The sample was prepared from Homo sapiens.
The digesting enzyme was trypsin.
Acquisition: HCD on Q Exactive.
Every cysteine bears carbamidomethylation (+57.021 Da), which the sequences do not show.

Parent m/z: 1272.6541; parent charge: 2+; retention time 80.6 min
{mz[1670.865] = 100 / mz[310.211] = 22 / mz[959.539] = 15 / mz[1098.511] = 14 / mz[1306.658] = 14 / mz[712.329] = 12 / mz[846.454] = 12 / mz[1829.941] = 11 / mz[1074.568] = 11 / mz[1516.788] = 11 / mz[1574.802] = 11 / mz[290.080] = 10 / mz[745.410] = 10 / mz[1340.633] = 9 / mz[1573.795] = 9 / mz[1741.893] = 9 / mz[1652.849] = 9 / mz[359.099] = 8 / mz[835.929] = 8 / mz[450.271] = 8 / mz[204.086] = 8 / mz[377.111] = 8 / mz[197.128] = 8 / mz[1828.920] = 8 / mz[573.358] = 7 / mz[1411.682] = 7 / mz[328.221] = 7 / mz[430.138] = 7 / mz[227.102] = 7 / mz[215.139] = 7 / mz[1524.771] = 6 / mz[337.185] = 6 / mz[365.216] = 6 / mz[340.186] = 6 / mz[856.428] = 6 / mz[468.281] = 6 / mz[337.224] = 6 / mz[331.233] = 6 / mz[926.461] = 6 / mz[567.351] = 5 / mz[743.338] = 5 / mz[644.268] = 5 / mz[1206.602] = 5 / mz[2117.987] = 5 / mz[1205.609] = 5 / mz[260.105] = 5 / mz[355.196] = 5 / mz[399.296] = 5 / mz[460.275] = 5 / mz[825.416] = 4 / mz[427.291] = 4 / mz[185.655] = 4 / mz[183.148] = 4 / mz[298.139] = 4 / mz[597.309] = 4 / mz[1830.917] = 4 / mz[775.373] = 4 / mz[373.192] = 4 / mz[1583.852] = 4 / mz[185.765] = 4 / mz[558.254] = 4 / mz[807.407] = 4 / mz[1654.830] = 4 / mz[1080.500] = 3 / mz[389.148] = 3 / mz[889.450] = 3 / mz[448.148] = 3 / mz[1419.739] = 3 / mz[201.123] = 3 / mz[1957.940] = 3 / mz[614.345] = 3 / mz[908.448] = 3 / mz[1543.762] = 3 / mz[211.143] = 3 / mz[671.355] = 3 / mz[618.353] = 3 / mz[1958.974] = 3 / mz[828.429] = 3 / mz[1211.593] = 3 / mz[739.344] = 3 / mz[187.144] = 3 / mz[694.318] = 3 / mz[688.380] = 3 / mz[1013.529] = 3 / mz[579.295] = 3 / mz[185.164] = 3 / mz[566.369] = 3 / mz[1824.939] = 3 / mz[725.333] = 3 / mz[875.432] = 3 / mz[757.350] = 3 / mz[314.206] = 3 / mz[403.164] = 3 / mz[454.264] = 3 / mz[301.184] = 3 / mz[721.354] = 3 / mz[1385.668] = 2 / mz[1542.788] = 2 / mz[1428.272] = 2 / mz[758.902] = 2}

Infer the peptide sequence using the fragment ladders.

The precursor ion at m/z 1272.6541 carries charge 2+, so its neutral mass is 2543.294 Da.

The y series goes from the C-terminus, and its starting value is water plus a proton (19.018):
y ion 331.233: +312.215 = a gap consistent with R + R
y ion 460.275: +129.042 = E
y ion 573.358: +113.083 = L/I
y ion 688.380: +115.022 = D
y ion 745.410: +57.030 = G
y ion 846.454: +101.044 = T
y ion 959.539: +113.085 = L/I
y ion 1074.568: +115.029 = D
y ion 1205.609: +131.041 = M
y ion 1306.658: +101.049 = T
y ion 1419.739: +113.081 = L/I
y ion 1516.788: +97.049 = P
y ion 1573.795: +57.007 = G
y ion 1670.865: +97.070 = P
y ion 1741.893: +71.028 = A
y ion 1828.920: +87.027 = S
y ion 2117.987: +289.067 = possibly C(+57.02) + E (order not shown)
Going from the last y ion to the whole peptide (MH+): 426.31 = a gap that this step does not resolve

b ions read from the N-terminal end; the starting point is a proton (1.007):
b2 215.139: +214.132 = possibly L/I + T (order not shown)
b3 328.221: +113.082 = L/I
b4 427.291: +99.070 = V

Combined: [gap 214.132]LV[gap 289.067]SAPGPLTMDLTGDLE[gap 312.215]. These steps give only the mass of each gap. L is written for L/I.

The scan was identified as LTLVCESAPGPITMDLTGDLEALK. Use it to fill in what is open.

- LT: calculated 214.132, observed 214.132
- C(+57.02)E: calculated 289.073, observed 289.067
- ALK: calculated 312.216, observed 312.215
Calculated mass 2543.286 Da; observed 2543.294 Da.

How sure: 0.99
Annotated peaks: 183.148 -> internal PI-CO; 187.144 -> a2; 197.128 -> b2-H2O; 211.143 -> internal PI; 215.139 -> b2; 260.105 -> internal VC; 290.080 -> internal CE; 310.211 -> b3-H2O; 314.206 -> y3-NH3; 328.221 -> b3; 331.233 -> y3; 359.099 -> internal CES-H2O; 365.216 -> internal PGPI; 373.192 -> internal LVC; 377.111 -> internal CES; 389.148 -> internal VCE; 399.296 -> a4; 427.291 -> b4; 448.148 -> internal CESA; 460.275 -> y4; 558.254 -> internal PITMD; 573.358 -> y5; 597.309 -> internal PGPITM; 671.355 -> y6-NH3; 688.380 -> y6; 745.410 -> y7; 758.902 -> y14^2; 835.929 -> y16^2; 846.454 -> y8; 856.428 -> b8-H2O; 959.539 -> y9; 1074.568 -> y10; 1205.609 -> y11; 1306.658 -> y12; 1419.739 -> y13; 1516.788 -> y14; 1573.795 -> y15; 1574.802 -> y15 isotope; 1652.849 -> y16-H2O; 1670.865 -> y16; 1741.893 -> y17; 1828.920 -> y18; 1957.940 -> y19; 2117.987 -> y20